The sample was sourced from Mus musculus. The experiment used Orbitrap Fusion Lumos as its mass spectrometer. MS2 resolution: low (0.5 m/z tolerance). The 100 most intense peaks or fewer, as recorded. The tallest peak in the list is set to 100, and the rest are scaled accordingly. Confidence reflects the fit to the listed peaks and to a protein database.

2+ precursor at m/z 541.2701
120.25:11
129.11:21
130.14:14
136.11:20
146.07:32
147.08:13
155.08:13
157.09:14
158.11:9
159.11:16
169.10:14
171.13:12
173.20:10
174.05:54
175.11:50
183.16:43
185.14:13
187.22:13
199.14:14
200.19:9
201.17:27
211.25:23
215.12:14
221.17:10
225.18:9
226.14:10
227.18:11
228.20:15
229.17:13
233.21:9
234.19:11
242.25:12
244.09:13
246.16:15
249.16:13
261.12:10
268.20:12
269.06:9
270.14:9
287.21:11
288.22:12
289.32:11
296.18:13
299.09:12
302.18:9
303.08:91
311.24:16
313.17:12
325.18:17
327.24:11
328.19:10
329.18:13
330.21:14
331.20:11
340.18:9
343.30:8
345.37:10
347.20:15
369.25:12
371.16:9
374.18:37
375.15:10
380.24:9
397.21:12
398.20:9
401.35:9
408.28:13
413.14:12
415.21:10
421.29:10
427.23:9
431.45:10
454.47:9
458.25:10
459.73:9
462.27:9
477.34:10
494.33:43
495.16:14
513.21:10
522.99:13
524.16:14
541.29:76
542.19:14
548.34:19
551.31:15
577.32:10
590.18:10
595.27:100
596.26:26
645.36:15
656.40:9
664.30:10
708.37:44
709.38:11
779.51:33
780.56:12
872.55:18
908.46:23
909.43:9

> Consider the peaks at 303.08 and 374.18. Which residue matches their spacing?
The spacing of 71.10 matches alanine (A), whose residue mass is 71.04.

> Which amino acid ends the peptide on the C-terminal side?
Arginine, R.

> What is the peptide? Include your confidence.
[Acetyl]-MEAITFTAR (confidence 99%)

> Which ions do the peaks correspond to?
a(1) at 146.07 | y(1)-H2O at 157.09 | b(1) at 174.05 | y(2) at 246.16 | b(2) at 303.08 | y(3)-H2O at 329.18 | y(3)-NH3 at 330.21 | y(3) at 347.20 | b(3) at 374.18 | b(3) 13C at 375.15 | y(4) at 494.33 | y(4) 13C at 495.16 | y(5)-H2O at 577.32 | y(5) at 595.27 | y(5) 13C at 596.26 | y(6) at 708.37 | y(6) 13C at 709.38 | y(7) at 779.51 | y(7) 13C at 780.56 | y(8) at 908.46 | y(8) 13C at 909.43

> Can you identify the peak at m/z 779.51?
The identity of the m/z 779.51 peak is y(7): the last 7 residues (AITFTAR), charge 1+.